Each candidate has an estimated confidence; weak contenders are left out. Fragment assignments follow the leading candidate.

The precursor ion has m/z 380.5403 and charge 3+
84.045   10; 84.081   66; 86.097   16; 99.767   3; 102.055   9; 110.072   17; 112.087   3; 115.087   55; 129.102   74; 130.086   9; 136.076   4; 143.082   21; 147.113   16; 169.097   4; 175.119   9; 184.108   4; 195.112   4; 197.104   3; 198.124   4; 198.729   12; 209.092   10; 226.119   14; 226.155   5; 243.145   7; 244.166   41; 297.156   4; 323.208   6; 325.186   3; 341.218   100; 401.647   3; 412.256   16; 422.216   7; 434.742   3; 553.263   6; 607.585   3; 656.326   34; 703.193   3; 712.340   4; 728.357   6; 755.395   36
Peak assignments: 84.045 immonium E-H2O; 84.081 immonium K-NH3; 102.055 immonium E; 115.087 a2; 129.102 y1-H2O; 130.086 y1-NH3; 143.082 b2; 147.113 y1; 169.097 internal AP; 184.108 b4-H2O²⁺; 195.112 internal PP; 226.155 y2-H2O; 243.145 internal NK; 244.166 y2; 323.208 y3-H2O; 341.218 y3; 412.256 y4; 656.326 y6; 728.357 b7; 755.395 y7
Peptide: AANKVDEAPPK
Assignment confidence: 99%
Other contenders: none close
Mods: none; Formula: C49H82N14O17; Calculated mass: 1138.5982 Da; Precursor mass error: +0.7 ppm; Bonds covered: 7 of 10

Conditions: The sample analysed here came from Schistosoma mansoni. Experimental condition: material: esophageal fragment; time: adult, 45 days after mouse infection. The proteins were cleaved with trypsin.